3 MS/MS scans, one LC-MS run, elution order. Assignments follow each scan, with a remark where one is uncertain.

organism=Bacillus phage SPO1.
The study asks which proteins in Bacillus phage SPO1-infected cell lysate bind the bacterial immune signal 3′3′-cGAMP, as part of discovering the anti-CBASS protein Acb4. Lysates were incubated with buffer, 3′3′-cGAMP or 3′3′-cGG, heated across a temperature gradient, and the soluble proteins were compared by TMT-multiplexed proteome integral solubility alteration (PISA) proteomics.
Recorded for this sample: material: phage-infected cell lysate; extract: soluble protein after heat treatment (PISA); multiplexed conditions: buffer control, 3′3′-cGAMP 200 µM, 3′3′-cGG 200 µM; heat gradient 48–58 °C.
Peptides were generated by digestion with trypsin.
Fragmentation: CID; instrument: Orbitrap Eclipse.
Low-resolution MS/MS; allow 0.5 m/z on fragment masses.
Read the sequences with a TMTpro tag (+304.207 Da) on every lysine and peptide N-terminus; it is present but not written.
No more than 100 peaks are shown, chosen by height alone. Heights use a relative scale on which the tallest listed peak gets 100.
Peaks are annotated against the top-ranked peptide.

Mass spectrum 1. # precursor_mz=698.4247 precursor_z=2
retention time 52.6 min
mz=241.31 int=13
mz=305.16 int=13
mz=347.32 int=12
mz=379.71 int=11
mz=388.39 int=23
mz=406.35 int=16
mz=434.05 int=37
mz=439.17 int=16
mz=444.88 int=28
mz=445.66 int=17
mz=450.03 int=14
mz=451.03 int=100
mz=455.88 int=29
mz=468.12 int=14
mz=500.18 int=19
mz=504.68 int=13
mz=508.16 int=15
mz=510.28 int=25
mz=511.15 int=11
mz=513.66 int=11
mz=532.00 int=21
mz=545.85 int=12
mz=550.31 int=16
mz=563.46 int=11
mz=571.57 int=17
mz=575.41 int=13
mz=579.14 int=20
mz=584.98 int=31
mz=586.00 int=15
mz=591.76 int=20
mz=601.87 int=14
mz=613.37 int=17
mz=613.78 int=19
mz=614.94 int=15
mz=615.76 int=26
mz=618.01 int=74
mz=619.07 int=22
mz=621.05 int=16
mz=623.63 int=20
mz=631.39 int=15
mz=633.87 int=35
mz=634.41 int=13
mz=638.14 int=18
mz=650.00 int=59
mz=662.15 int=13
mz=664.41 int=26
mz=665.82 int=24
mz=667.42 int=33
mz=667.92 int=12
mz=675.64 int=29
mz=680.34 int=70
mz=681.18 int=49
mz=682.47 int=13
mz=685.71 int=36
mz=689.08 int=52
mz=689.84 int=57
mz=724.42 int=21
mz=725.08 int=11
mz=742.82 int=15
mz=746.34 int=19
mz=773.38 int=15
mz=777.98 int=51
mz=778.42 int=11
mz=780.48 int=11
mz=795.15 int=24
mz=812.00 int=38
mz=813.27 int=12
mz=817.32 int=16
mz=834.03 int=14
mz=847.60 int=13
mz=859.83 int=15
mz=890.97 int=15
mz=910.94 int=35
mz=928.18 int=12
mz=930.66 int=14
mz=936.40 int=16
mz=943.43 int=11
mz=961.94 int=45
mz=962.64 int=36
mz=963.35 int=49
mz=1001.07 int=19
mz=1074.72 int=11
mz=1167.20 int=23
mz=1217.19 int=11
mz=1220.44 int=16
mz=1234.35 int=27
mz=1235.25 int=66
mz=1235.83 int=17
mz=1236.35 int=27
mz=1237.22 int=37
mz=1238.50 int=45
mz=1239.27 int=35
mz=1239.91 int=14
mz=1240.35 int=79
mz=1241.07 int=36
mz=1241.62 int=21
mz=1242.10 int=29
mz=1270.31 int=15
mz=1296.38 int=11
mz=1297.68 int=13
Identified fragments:
ion	m/z
b(1)	434.05
y(1)	451.03
y(2)	579.14
b(3)	618.01
b(3) isotope	619.07
y(3)	650.00
precursor-H2O 2+	689.08
b(4)	746.34
y(4)	777.98
b(5)	817.32
b(6)-NH3	928.18
Rank 1: EALQAQK
Chance of being right: 35%
Next best: none in contention
Neutral mass: 1394.835 Da

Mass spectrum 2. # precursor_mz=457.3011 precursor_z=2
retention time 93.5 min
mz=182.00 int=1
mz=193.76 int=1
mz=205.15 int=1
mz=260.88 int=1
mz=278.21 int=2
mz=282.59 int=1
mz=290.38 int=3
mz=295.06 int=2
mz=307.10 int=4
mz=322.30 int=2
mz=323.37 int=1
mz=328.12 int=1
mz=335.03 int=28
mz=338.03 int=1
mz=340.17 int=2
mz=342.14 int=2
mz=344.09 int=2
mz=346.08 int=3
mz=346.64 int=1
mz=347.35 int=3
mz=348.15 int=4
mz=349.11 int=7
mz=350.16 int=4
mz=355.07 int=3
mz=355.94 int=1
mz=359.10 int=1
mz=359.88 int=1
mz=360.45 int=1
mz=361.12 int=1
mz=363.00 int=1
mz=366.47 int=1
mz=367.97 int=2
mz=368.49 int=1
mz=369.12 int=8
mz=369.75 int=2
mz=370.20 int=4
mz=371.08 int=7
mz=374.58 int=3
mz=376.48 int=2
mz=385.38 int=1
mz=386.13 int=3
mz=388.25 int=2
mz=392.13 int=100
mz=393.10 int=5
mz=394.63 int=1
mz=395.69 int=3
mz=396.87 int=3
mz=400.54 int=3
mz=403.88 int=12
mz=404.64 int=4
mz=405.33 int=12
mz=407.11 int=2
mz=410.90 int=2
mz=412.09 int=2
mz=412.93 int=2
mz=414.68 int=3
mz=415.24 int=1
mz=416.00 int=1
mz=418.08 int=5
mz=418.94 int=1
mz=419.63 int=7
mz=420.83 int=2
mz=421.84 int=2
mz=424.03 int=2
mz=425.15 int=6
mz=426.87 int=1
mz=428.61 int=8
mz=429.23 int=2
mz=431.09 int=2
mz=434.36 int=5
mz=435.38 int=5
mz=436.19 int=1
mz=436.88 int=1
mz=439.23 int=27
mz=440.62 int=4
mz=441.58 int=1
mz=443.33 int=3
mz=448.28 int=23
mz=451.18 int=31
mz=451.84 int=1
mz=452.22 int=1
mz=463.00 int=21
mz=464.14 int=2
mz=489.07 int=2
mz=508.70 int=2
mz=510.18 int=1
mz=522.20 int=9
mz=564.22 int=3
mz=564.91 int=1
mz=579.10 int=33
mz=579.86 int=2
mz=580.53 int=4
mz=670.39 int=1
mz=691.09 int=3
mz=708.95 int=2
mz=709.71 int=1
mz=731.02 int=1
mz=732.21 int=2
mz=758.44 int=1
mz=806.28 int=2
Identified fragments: none
Rank 1: no peptide assigned
Neutral mass: 912.588 Da

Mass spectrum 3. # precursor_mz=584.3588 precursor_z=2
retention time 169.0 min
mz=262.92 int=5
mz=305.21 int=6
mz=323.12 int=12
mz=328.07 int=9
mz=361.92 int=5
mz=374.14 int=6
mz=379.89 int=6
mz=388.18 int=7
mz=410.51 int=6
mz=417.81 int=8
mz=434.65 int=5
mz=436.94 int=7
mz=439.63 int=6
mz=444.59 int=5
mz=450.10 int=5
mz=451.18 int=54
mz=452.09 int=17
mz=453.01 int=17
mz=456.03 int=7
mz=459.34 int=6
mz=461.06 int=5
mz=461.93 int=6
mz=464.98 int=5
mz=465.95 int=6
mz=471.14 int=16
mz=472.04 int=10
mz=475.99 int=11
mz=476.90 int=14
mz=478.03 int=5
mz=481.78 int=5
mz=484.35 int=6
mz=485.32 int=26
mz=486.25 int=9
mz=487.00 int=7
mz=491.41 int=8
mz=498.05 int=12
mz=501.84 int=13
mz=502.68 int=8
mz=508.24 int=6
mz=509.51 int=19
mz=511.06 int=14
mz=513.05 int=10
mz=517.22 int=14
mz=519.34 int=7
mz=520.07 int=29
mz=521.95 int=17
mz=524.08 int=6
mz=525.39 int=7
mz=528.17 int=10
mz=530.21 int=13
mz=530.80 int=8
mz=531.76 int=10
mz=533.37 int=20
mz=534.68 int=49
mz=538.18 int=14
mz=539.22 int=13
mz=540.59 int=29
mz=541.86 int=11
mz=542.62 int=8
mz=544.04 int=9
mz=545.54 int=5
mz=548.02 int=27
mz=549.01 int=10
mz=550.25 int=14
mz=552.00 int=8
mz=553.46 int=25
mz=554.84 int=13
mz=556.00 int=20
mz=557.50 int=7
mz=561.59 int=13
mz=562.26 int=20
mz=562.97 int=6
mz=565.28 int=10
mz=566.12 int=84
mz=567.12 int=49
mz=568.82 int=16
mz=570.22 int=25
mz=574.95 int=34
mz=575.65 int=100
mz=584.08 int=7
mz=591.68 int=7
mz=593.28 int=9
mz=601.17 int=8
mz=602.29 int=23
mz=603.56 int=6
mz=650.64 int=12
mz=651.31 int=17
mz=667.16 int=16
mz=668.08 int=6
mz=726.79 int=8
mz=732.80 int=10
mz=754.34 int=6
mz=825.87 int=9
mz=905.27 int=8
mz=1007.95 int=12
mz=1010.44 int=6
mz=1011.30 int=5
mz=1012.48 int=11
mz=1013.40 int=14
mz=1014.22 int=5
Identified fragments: none
Rank 1: unknown
Neutral mass: 1166.703 Da